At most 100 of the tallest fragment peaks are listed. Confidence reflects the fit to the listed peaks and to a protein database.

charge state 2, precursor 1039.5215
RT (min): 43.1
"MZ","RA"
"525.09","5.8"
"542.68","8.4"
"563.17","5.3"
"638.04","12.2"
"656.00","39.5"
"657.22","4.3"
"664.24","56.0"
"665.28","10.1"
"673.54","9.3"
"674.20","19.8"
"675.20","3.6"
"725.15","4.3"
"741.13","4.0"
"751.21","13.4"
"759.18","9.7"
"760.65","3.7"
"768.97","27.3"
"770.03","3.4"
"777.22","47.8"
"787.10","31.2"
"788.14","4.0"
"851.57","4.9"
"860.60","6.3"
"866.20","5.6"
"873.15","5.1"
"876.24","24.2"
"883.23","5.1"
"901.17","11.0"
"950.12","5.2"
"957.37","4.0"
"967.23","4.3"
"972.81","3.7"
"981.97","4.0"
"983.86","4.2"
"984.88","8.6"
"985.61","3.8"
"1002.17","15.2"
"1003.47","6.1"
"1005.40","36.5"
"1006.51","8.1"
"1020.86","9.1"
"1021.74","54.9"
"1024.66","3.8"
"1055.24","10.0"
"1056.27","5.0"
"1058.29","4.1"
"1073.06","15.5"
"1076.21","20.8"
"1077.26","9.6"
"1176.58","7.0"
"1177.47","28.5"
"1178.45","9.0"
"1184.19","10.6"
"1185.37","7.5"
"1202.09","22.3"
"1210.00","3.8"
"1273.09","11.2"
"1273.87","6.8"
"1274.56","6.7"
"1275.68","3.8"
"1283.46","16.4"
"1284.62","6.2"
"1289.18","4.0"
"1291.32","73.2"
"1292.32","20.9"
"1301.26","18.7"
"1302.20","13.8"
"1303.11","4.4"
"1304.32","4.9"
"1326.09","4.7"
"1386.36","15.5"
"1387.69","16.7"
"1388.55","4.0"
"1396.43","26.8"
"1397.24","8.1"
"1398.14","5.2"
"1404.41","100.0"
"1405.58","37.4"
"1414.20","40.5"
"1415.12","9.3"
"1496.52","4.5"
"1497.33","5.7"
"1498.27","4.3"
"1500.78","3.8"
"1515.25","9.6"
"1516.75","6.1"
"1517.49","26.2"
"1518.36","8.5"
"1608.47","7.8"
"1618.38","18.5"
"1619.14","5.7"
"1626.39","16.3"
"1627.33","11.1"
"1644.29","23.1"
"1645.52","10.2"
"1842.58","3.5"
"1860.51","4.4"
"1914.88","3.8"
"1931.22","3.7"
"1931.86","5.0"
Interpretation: DGGETTILNTAEVITESEAK
Certainty: 0.99
Modifications: none; Chemical formula: C86H144N22O37; Theoretical neutral mass: 2077.0063 Da; Bonds covered: 12 of 19; Neutral mass: 2077.028 Da; Order not fixed by the main ion series: D1-T5, E16-E18, A19-K20
Peak labels: 563.17 y5; 664.24 y6 +T; 777.22 y7 +I; 876.24 y8 +V; 1005.40 y9 +E; 1076.21 y10 +A; 1177.47 y11 +T; 1291.32 y12 +N; 1404.41 y13 +L; 1517.49 y14 +I; 1618.38 y15 +T; 674.20 b7; 787.10 b8 +L; 901.17 b9 +N; 1002.17 b10 +T; 1073.06 b11 +A; 1202.09 b12 +E; 1301.26 b13 +V; 1860.51 b18; 1058.29 y10-18; 656.00 b7-18; 768.97 b8-18; 883.23 b9-18; 1055.24 b11-18; 1184.19 b12-18; 1283.46 b13-18; 1396.43 b14-18; 1497.33 b15-18; 1626.39 b16-18; 1842.58 b18-18; 873.15 a9; 1386.36 y13-18 or a14; 665.28 y6 isotope; 675.20 b7 isotope; 770.03 b8-18 isotope; 788.14 b8 isotope; 1006.51 y9 isotope; 1077.26 y10 isotope; 1178.45 y11 isotope; 1284.62 b13-18 isotope; 1292.32 y12 isotope; 1302.20 b13 isotope; 1397.24 b14-18 isotope; 1405.58 y13 isotope; 1498.27 b15-18 isotope; 1518.36 y14 isotope; 1627.33 b16-18 isotope

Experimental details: This one is from Trichococcus patagoniensis. Recorded for this sample: strain: DSM 18806T; material: cells; treatment: growth at 0 °C; extract: French press lysate, in-gel tryptic digest; fraction: gel slice d. Digestion enzyme: trypsin. The instrument in this experiment was LTQ Orbitrap; ions were fragmented by CID. Fragment masses are of low resolution, good to about 0.5 m/z.